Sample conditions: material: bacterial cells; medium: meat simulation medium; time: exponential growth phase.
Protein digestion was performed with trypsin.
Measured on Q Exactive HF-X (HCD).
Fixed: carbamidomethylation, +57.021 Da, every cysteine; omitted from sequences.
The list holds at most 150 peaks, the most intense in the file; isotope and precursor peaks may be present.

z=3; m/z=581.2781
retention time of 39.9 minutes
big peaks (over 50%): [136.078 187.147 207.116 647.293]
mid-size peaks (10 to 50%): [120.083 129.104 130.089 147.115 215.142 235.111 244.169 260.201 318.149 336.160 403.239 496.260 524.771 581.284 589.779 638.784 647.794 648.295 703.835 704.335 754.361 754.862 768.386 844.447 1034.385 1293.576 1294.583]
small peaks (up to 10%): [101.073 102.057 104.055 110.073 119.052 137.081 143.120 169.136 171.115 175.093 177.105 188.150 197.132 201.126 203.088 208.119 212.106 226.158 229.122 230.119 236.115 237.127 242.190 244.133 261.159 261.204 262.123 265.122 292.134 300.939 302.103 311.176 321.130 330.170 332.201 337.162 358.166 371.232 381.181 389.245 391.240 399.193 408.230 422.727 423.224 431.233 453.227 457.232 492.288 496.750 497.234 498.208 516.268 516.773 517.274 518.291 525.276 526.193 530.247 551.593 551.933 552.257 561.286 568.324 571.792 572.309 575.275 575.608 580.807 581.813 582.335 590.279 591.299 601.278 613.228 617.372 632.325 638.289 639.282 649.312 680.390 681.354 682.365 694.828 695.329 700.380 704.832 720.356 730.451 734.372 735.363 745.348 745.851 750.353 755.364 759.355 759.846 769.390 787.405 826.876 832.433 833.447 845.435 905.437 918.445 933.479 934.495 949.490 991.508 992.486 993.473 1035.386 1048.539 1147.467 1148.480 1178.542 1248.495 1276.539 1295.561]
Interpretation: AYTIN[Deamidated]GESHSYEELK [very strong]
Calculated mass: 1740.7843 Da | Error: +16.2 ppm | Share of listed intensity explained: 67% | Protein's organism: Brochothrix thermosphacta | Observed mass: 1740.812 Da
Explained peaks: imm E at 102.057, imm H at 110.073, y1-H2O at 129.104, y1-NH3 at 130.089, imm Y at 136.078, imm Y+i at 137.081, y1 at 147.115, int. TI-CO at 187.147, int. TI-CO+i at 188.150, int. TI-H2O at 197.132, int. IN[Deamidated]-CO at 201.126, a2 at 207.116, a2+i at 208.119, int. TI at 215.142, int. IN[Deamidated] at 229.122, b2 at 235.111, b2+i at 236.115, int. YT-CO at 237.127, y2-H2O at 242.190, y2 at 260.201, y2+i at 261.204, int. YT at 265.122, int. N[Deamidated]GE at 302.103, b3-H2O at 318.149, int. TIN[Deamidated] at 330.170, b3 at 336.160, b3+i at 337.162, y3-H2O at 371.232, y3 at 389.245, b4-H2O at 431.233, y7²⁺ at 453.227, y8²⁺ at 496.750, y4 at 518.291, y9-H2O²⁺ at 552.257, precursor-H2O³⁺ at 575.275, precursor-H2O³⁺+i at 575.608, y10²⁺ at 589.779, y10²⁺+i at 590.279, y11-H2O²⁺ at 638.289, y11-NH3²⁺ at 638.784, y11-NH3²⁺+i at 639.282, y11²⁺ at 647.293, y11²⁺+i at 647.794, y11²⁺+2i at 648.295, y5 at 681.354, y12-H2O²⁺ at 694.828, y12-H2O²⁺+i at 695.329, y12²⁺ at 703.835, y12²⁺+i at 704.335, y12²⁺+2i at 704.832, y13-H2O²⁺ at 745.348, y13-H2O²⁺+i at 745.851, y13²⁺ at 754.361, y13²⁺+i at 754.862, y13²⁺+2i at 755.364, y6 at 768.386, y6+i at 769.390, y8 at 992.486, y10 at 1178.542, y11-NH3 at 1276.539, y11 at 1293.576, y11+i at 1294.583